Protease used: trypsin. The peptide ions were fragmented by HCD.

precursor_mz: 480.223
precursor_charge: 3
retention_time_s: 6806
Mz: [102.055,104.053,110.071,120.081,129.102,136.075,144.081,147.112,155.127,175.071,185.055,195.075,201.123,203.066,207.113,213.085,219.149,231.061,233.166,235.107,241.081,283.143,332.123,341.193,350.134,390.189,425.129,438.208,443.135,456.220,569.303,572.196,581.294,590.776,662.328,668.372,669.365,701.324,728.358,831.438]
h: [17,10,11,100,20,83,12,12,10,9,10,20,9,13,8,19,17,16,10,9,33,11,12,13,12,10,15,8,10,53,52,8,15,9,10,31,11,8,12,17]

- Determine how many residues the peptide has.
  Length: 12 residues.

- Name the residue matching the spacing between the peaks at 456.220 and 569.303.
  Difference 113.083, in line with leucine or isoleucine (L/I) (residue mass 113.084).

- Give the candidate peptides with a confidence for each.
  EEDSFYVIN[Deamidated]GHK
Match probability: 99%

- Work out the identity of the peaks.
  y(1) = 147.112; y(3) = 341.193; y(4) = 456.220; y(5) = 569.303; y(6) = 668.372; y(7) = 831.438; y(1)-H2O = 129.102; y(4)-H2O = 438.208; b(2)-H2O = 241.081; a(1) = 102.055; int. DS-CO = 175.071; int. DS-H2O = 185.055; int. DS = 203.066; int. SF-CO = 207.113; int. SF = 235.107; int. DSF-H2O = 332.123; int. DSF = 350.134; imm. H = 110.071; imm. F = 120.081; imm. Y = 136.075

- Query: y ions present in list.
  y1, y3, y4, y5, y6 and y7.

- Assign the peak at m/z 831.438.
  The peak at m/z 831.438 comes from y(7), that is, the last 7 residues (YVINGHK), charge 1+.

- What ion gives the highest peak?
  The ion imm. F accounts for m/z 120.081: the immonium ion of phenylalanine.

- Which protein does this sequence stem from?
  Acyl-CoA dehydrogenase family member 10 (ACAD10, Q6JQN1), residues 813 to 824.